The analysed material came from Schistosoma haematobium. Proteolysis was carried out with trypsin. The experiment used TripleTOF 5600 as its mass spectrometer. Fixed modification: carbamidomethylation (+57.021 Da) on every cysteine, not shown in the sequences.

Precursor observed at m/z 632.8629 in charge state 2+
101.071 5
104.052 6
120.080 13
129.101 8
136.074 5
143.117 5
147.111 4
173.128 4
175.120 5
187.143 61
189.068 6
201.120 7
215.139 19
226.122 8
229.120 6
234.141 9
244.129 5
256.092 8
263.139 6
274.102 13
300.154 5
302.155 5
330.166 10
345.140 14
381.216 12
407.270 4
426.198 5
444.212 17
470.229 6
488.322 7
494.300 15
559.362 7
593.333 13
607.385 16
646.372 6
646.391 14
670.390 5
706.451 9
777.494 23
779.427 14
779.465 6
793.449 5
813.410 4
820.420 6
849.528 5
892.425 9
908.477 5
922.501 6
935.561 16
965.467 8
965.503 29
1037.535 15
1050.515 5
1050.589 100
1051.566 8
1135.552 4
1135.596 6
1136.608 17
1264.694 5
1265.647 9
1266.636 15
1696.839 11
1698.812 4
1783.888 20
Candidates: {"TIDSAAVILFSK": 0.99}
PTMs: none
Molecular formula: C58H97N13O18
Error: +3.0 ppm
Share of listed intensity explained: 49%
Cleavages seen: 9 of 11
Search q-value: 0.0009
Residues whose order the peaks leave open: T1-I2, S4-A5
Interpreted peaks:
  147.111 y1
  234.141 y2
  381.216 y3
  494.300 y4
  607.385 y5
  706.451 y6
  777.494 y7
  935.561 y9
  1050.589 y10
  215.139 b2
  330.166 b3
  470.229 b5-H2O
  187.143 a2
  229.120 int ID
  256.092 int DSA-H2O
  274.102 int DSA
  345.140 int DSAA
  120.080 F immonium